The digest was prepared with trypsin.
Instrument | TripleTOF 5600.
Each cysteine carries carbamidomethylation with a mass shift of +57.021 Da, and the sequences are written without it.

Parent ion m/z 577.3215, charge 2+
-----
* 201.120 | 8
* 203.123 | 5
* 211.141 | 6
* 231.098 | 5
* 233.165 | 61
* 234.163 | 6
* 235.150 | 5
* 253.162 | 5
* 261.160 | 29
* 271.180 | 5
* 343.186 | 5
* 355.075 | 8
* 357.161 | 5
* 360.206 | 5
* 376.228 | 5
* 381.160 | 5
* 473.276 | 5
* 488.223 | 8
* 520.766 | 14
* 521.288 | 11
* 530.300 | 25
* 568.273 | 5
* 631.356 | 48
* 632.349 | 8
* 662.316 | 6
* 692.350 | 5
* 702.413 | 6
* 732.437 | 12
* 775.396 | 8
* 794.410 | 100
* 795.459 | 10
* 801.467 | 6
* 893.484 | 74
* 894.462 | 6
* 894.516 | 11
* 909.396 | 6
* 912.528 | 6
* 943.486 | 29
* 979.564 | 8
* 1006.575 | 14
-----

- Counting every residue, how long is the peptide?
  Length: 10 residues.

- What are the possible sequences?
  FLVYTGLANR (prob. 0.99)

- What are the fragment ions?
  y7: 794.410
y8: 893.484
a2: 233.165
y6: 631.356
b2: 261.160
y5: 530.300
y9: 1006.575
y3: 360.206
y4: 473.276

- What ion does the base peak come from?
  The peak at m/z 794.410 is y7: the last 7 residues (YTGLANR), charge 1+.

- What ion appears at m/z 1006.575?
  m/z 1006.575 is assigned as y9, that is, the last 9 residues (LVYTGLANR), charge 1+.

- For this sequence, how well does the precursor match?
  Calculated m/z: 577.3218; error: -0.6 ppm.